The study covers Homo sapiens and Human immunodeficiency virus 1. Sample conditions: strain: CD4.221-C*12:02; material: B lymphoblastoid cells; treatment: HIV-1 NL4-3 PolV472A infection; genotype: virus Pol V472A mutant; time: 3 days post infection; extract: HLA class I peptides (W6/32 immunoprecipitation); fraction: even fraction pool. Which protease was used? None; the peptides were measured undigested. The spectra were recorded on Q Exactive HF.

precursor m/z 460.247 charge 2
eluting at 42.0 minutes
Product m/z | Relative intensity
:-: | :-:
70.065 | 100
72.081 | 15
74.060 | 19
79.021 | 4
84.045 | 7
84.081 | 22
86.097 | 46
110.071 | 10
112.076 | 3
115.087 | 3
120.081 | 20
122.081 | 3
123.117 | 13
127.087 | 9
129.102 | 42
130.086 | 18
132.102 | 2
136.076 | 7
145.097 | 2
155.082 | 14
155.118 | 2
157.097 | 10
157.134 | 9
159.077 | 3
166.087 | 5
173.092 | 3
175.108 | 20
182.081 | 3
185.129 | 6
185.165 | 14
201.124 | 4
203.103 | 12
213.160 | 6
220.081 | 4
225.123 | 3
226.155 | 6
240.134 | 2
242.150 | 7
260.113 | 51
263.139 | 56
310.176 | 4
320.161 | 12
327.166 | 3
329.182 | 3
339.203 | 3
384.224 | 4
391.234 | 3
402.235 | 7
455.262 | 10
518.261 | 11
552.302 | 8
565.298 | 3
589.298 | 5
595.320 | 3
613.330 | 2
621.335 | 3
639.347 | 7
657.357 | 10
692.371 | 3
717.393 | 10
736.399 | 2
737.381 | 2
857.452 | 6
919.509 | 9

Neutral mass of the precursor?
A neutral mass of 918.479 Da follows from (m/z − 1.00728) × 2.

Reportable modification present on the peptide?
No modifications to list.

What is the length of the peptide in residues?
9 residues.

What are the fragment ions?
166.087: y1; 263.139: y2; 320.161: y3; 518.261: y5; 589.298: y6; 717.393: y7; 203.103: b2; 402.235: b4; 657.357: b7; 329.182: b7^2; 384.224: b4-H2O; 639.347: b7-H2O; 736.399: b8-H2O; 737.381: b8-NH3; 74.060: a1; 175.108: a2; 127.087: internal GP-CO; 155.082: internal GP; 159.077: internal TG; 327.166: internal APTG; 70.065: imm P; 84.081: imm K-NH3; 120.081: imm F

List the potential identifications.
TTKAPTGPF
Certainty: almost certain, 99%

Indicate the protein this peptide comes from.
Tropomodulin-1 (TMOD1, P28289, Homo sapiens), residues 54 to 62.

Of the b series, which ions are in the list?
b2, b4 and b7.

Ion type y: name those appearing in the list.
y1, y2, y3, y5, y6 and y7.